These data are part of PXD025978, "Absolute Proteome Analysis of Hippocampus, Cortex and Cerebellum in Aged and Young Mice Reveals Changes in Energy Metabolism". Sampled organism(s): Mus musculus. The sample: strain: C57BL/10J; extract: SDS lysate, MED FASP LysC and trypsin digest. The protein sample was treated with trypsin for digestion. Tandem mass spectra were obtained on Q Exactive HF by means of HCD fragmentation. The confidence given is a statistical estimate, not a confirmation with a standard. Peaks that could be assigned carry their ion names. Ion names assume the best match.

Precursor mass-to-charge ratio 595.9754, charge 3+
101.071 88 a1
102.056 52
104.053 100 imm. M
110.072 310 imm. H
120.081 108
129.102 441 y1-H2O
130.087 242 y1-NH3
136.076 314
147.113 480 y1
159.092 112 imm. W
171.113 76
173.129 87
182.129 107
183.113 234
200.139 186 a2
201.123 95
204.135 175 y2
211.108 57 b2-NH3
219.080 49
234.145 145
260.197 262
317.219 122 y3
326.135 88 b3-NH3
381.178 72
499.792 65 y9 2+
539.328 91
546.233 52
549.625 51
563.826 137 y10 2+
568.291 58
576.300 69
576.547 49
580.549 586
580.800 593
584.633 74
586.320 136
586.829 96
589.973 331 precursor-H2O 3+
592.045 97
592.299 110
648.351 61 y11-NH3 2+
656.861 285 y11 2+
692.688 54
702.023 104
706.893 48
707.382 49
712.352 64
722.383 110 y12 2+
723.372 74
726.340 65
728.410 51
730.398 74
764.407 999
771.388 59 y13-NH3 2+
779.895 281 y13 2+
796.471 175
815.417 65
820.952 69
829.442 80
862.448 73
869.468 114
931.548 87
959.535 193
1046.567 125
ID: QVDMWQTRVSTHLGK (0.99)
Monoisotopic mass: 1784.8992 Da; Mass error: +2.9 ppm; Explained intensity: 37%; Bonds covered: 8 of 14; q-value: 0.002; Species: Mus musculus; Measured neutral mass: 1784.904 Da; Residues the ladder does not order: Q1-V2, T7-H12